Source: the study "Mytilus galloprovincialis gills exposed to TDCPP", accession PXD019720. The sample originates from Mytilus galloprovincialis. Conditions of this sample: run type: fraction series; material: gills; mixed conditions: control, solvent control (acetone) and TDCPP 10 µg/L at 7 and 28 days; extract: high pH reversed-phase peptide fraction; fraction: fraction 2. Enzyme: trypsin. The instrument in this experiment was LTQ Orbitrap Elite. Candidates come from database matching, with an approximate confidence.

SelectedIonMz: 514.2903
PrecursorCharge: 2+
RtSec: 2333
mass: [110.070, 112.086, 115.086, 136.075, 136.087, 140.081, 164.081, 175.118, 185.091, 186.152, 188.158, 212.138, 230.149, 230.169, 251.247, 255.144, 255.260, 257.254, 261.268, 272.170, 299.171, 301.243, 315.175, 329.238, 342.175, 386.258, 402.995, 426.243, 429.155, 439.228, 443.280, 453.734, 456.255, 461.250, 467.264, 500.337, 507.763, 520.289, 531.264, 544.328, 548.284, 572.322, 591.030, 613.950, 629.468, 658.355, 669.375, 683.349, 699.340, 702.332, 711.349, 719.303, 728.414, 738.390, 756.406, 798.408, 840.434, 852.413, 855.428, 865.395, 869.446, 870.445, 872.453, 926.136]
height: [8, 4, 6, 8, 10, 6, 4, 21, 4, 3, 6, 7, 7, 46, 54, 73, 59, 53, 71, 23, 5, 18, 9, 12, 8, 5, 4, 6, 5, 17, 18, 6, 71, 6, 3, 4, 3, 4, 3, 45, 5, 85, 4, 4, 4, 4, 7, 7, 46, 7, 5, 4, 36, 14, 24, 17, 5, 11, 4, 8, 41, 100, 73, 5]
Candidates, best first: {"(+229.16)-VGGEPSPR": "very strong, 99%"}
Modified residues: a TMT 6/10/11-plex tag on the N-terminus; Chemical formula: C41[13C]4H75N12[15N]O14; Mass error: -0.0 ppm; Bonds covered: 7 of 7; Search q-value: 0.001; Source protein: Calponin-homology (CH) domain-containing protein (MGAL_10B092334B, A0A8B6CEG0); Protein positions: 2245-2252; Species: Mytilus galloprovincialis; Measured neutral mass: 1026.566 Da; Order not shown by the fragments: none
What each peak is:
112.086,immonium R-NH3
175.118,y1
230.169,cleaved tag
255.144,y2-NH3
272.170,y2
301.243,a1
329.238,b1
342.175,y3-NH3
386.258,b2
439.228,y4-NH3
443.280,b3
456.255,y4
544.328,a4
572.322,b4
669.375,b5
699.340,y7
728.414,a6
738.390,b6-H2O
756.406,b6